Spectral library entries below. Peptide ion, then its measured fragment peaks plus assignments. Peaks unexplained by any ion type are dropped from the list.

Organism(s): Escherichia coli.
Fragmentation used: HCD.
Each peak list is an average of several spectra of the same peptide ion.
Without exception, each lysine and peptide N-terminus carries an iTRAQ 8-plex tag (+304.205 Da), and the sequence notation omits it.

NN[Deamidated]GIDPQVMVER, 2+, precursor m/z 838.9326
101.07 [4] <immonium Q>
158.09 [3] <y1-NH3>
175.12 [30] <y1>
203.12 [2] <VM-CO internal>
226.12 [13] <PQ internal>
231.12 [2] <VM internal>
287.14 [3] <y2-NH3>
305.21 [11] <cleaved tag>
325.19 [8] <PQV internal>
403.23 [2] <y3>
419.26 [24] <b1>
456.23 [4] <PQVM internal>
517.25 [4] <b2-NH3>
534.28 [41] <b2>
555.30 [2] <PQVMV internal>
591.31 [4] <b3>
633.35 [2] <y5>
704.39 [4] <b4>
819.42 [24] <b5>
830.43 [4] <prec-NH3++>
841.43 [4] <y7-NH3>
858.46 [100] <y7>
973.48 [3] <y8>
1044.53 [4] <b7>
1143.59 [22] <b8>
1258.62 [6] <y11>
Certainty: firm, 98%

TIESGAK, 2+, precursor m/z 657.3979
305.21 [100] <cleaved tag>
406.26 [76] <b1>
451.32 [92] <y1>
501.33 [89] <b2-H2O>
519.34 [32] <b2>
522.36 [16] <y2>
579.38 [16] <y3>
630.38 [65] <b3-H2O>
648.39 [80] <b3>
666.41 [35] <y4>
792.44 [18] <b5>
795.45 [36] <y5>
863.47 [18] <b6>
908.54 [41] <y6>
Certainty: firm, 99%

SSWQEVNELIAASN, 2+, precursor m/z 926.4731
101.07 [23] <immonium Q>
102.06 [31] <immonium E>
133.06 [67] <y1>
159.09 [17] <immonium W>
202.08 [21] <y2-H2O>
203.07 [27] <y2-NH3>
220.09 [80] <y2>
230.11 [21] <AAS internal>
273.12 [11] <y3-H2O>
305.21 [39] <cleaved tag>
343.16 [24] <EVN internal>
344.16 [11] <y4-H2O>
357.18 [24] <QEV internal>
392.24 [31] <b1>
479.27 [23] <b2>
665.35 [28] <b3>
793.41 [52] <b4>
922.46 [100] <b5>
1021.53 [79] <b6>
1135.56 [32] <b7>
1264.62 [70] <b8>
1377.70 [45] <b9>
1378.68 [42] <b9 13C>
Certainty: firm, 99%

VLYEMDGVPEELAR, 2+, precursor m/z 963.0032
104.05 [5] <immonium M>
136.08 [7] <immonium Y>
157.10 [3] <GV internal>
158.09 [4] <y1-NH3>
175.12 [33] <y1>
199.11 [4] <PE-CO internal>
227.10 [9] <PE internal>
229.13 [4] <y2-NH3>
246.16 [5] <y2>
259.09 [5] <EE internal>
305.21 [25] <cleaved tag>
356.15 [15] <PEE internal>
359.24 [13] <y3>
376.29 [18] <a1>
404.28 [100] <b1>
469.23 [6] <PEEL internal>
488.29 [13] <y4>
489.37 [6] <a2>
517.37 [31] <b2>
540.27 [4] <PEELA internal>
652.43 [5] <a3>
680.43 [10] <b3>
697.36 [11] <y6-NH3>
714.38 [25] <y6>
809.47 [11] <b4>
813.45 [3] <y7>
870.47 [72] <y8>
940.51 [4] <b5>
985.50 [9] <y9>
1055.54 [9] <b6>
1112.56 [8] <b7>
1116.54 [15] <y10>
1183.63 [3] <a8>
1211.63 [9] <b8>
1227.57 [3] <y11-H2O>
1245.59 [14] <y11>
1408.65 [23] <y12>
1521.73 [39] <y13>
Certainty: firm, 99%